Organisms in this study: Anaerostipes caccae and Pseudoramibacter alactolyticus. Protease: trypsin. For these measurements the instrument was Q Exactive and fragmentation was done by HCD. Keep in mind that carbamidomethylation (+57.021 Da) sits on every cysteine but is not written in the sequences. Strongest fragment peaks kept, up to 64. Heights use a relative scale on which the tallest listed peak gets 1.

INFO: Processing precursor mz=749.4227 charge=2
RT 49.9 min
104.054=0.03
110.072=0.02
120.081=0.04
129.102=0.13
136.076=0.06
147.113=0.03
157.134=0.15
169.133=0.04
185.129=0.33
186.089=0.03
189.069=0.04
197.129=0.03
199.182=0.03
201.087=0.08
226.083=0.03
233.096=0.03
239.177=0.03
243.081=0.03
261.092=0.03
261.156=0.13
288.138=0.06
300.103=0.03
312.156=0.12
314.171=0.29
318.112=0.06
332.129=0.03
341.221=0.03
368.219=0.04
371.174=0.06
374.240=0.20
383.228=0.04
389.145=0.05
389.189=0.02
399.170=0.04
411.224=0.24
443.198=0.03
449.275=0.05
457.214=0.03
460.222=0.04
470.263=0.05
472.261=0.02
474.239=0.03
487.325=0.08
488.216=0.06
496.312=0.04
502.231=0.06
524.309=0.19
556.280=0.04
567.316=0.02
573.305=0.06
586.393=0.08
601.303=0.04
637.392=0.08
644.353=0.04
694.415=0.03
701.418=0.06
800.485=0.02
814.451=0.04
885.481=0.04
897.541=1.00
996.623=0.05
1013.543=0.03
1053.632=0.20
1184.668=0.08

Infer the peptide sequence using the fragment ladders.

Precursor m/z 749.4227, charge 2+, neutral mass 1496.831 Da.

y series, C-terminal residue first, counted from water plus a proton (19.018):
y1 147.113: +128.095 = K
y? 261.156: +114.043 = maybe N, or G + G
y? 374.240: +113.084 = L/I
y? 487.325: +113.085 = L/I
y? 586.393: +99.068 = V
y? 701.418: +115.025 = D
y? 800.485: +99.067 = V
y? 897.541: +97.056 = P
y? 1053.632: +156.091 = tentatively R, or G + V, order unknown
y? 1184.668: +131.036 = M
Mass difference, last y ion to MH+: 313.17 = a gap (residues unknown)

For the b series, read from the N-terminus and start from a proton (1.007):
b2 185.129: +184.122 = tentatively A + L/I, order unknown
b3 314.171: +129.042 = E
b5 502.231: +188.060 = tentatively G + M, or S + T, order unknown
b6 601.303: +99.072 = V

Between the cleavages of b 502.231 and y 1053.632, by the precursor mass: 57.02 = G

What the steps support is <gap 184.122>EMGVPVDVLL<gap 114.043>K; they leave the rest open. Each L may be isoleucine.

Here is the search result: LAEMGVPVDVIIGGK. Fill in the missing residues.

The gap of 184.122 is LA, calculated 184.121.
The gap of 114.043 is GG, calculated 114.043.
The peptide's calculated mass is 1496.827 Da.

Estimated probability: 99%
Annotation: 897.541 is y9; 185.129 is b2; 314.171 is b3; 411.224 is internal VPVD; 1053.632 is y11; 374.240 is y4; 524.309 is internal PVDVI; 157.134 is a2; 261.156 is y3; 129.102 is y1-H2O; 312.156 is internal PVD; 586.393 is y6; 1184.668 is y12; 487.325 is y5; 201.087 is internal AE; 637.392 is internal PVDVII; 288.138 is internal MGV; 502.231 is b5; 318.112 is internal EMG; 701.418 is y7; 573.305 is a6; 449.275 is y9++; 601.303 is b6; 189.069 is internal MG; 169.133 is internal VP-CO; 147.113 is y1; 261.092 is internal EM; 474.239 is a5; 332.129 is internal AEM; 243.081 is internal EM-H2O; 197.129 is internal VP; 104.054 is immonium M; 300.103 is internal EMG-H2O; 233.096 is internal EM-CO; 341.221 is internal IIGG; 800.485 is y8